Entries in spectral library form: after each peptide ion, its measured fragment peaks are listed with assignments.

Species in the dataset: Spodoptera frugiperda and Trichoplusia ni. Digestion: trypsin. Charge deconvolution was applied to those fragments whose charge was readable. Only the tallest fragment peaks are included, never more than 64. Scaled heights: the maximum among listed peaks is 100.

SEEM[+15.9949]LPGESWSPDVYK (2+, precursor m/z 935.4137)
<pre>
147.113(2%) "y1"
156.438(2%)
189.087(4%) "a2"
209.252(2%)
213.088(4%) "int PD"
217.082(11%) "b2"
233.132(3%)
259.075(4%) "int EM[+15.9949]-H2O"
277.084(15%) "int EM[+15.9949]"
284.123(3%) "int PGE"
310.175(4%) "y2"
312.156(3%) "int PDV"
329.076(2%)
346.124(15%) "b3"
414.187(3%)
439.130(3%)
475.147(3%) "b4-H2O"
493.161(16%) "b4"
542.246(9%) "b5-CH4SO"
578.251(4%)
621.325(26%) "y5"
626.257(3%)
633.306(3%)
708.360(11%) "y6"
823.377(4%)
849.128(3%)
856.349(4%)
887.436(2%)
894.439(2%) "y7"
908.463(21%)
955.414(3%)
1152.206(2%)
1167.533(4%) "y10"
1168.518(2%)
1264.589(100%) "y11"
1377.652(2%)
</pre>
Estimated confidence: very strong

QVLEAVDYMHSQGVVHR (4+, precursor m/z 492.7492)
<pre>
120.080(2%)
136.076(3%) "imm. Y"
143.118(3%)
168.077(3%)
169.097(3%)
175.119(6%) "y1"
182.128(2%)
183.113(5%)
200.140(6%) "a2"
210.123(2%) "b2-H2O"
215.139(4%) "int LE-CO"
225.098(2%) "int HS"
228.135(3%) "b2"
233.165(4%)
243.134(4%) "int LE"
251.102(2%) "int DY-CO"
261.159(1%)
268.165(3%)
271.122(2%)
279.098(2%) "int DY"
312.178(5%) "y2"
314.169(2%) "int LEA"
323.207(2%) "b3-H2O"
324.190(1%) "b3-NH3"
324.228(3%)
338.181(2%)
359.239(1%)
411.247(8%) "y3"
452.252(5%) "b4-H2O"
470.264(2%) "b4"
523.287(10%) "b5-H2O"
541.299(2%) "b5"
545.344(4%)
547.200(1%) "int DYMH"
567.334(5%) "y5"
622.352(2%) "b6-H2O"
646.389(6%)
653.835(2%)
695.401(4%) "y6"
696.427(4%)
723.408(10%)
737.390(2%) "b7-H2O"
782.427(15%) "y7"
809.456(2%)
814.383(2%) "y14²⁺"
816.511(3%)
817.493(2%)
870.468(4%)
901.473(3%) "y8-H2O"
919.489(17%) "y8"
965.548(7%)
983.565(100%)
1050.525(10%) "y9"
1213.597(11%) "y10"
1310.597(6%) "y11-H2O"
1328.618(35%) "y11"
1427.686(7%) "y12"
1498.729(8%) "y13"
</pre>
Estimated confidence: very strong